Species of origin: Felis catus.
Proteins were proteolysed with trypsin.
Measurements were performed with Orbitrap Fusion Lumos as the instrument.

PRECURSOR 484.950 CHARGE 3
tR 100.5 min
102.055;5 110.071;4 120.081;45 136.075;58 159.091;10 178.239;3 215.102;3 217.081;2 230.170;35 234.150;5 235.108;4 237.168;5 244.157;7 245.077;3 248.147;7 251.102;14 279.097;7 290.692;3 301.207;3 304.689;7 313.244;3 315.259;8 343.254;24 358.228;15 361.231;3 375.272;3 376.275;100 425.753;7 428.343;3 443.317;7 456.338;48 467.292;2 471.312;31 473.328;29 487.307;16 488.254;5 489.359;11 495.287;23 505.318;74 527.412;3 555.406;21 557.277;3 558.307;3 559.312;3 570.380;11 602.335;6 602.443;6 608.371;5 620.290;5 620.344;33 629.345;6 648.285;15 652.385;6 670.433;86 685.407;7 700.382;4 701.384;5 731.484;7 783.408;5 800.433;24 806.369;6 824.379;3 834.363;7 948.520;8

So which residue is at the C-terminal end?
Lysine (K).

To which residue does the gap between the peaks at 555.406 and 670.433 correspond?
That is a gap of 115.027, so it matches aspartate (D) (residue mass 115.027).

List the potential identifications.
{"[+229.1629]-ILVDYDEK[+229.1629]": "confident"}

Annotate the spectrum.
imm E = 102.055 | imm Y = 136.075 | int VD = 215.102 | int DE-CO = 217.081 | whole tag = 230.170 | y2-H2O^2+ = 244.157 | int DE = 245.077 | int DY-CO = 251.102 | int DY = 279.097 | a1 = 315.259 | b1 = 343.254 | y1 = 376.275 | a2 = 428.343 | b2 = 456.338 | y2-H2O = 487.307 | y2 = 505.318 | a3 = 527.412 | b3 = 555.406 | y3-H2O = 602.335 | y3 = 620.344 | b4 = 670.433 | y4 = 783.408 | b6 = 948.520

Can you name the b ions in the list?
b1, b2, b3, b4 and b6.

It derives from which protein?
4-hydroxyphenylpyruvate dioxygenase (HPD, A0ABI7Z1G3), residues 322 to 329.

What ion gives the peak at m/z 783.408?
You are looking at y4 at m/z 783.408, which corresponds to the last 4 residues (YDEK), charge 1+.

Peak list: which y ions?
y1, y2, y3 and y4.